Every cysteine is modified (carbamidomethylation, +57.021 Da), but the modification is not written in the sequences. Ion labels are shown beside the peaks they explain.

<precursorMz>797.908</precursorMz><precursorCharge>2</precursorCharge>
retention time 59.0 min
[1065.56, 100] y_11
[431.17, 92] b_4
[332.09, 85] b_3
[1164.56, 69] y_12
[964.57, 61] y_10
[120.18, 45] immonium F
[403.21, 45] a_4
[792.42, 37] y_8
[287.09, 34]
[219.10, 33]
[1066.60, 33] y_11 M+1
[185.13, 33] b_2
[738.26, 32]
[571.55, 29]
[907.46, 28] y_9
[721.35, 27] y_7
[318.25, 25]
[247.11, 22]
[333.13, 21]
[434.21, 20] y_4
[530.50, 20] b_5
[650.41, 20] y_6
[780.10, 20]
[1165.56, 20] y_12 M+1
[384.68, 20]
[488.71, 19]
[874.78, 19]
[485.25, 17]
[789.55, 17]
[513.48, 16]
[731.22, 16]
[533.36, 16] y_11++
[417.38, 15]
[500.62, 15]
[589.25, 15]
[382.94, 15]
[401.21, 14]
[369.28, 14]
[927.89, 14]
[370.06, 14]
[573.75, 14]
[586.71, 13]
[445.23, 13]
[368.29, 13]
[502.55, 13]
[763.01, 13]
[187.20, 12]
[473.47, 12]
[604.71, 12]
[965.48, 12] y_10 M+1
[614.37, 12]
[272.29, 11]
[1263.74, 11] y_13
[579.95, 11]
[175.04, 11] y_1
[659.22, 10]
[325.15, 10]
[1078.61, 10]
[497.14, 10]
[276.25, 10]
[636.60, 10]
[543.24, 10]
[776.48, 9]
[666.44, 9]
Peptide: LAFVVTGDAATDTASR
Certainty: 99%
Other possibilities: none found
Modified residues: none; Matched intensity: 53%; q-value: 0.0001; Protein: DUF4159 domain-containing protein (KEC54_08460, A0AAX3WLJ7); Neutral mass: 1593.801 Da; Order taken from the database: L1-A2, T11-D12, T13-S15

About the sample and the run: Taxonomy: Methylorubrum extorquens PA1. Cells lysed in 8 M urea by sonication, reduced with TCEP, alkylated with iodoacetamide, trypsin-digested, C18-desalted; nanoLC on a 50 cm EASY-Spray C18 column, Orbitrap Fusion DDA top-speed with HCD and ion-trap MS2. Sample details: strain: PA1; material: bacterial cells. Proteins were digested with trypsin. Fragmentation: HCD; instrument: Orbitrap Fusion. The fragment scans are low resolution (about ±0.5 m/z).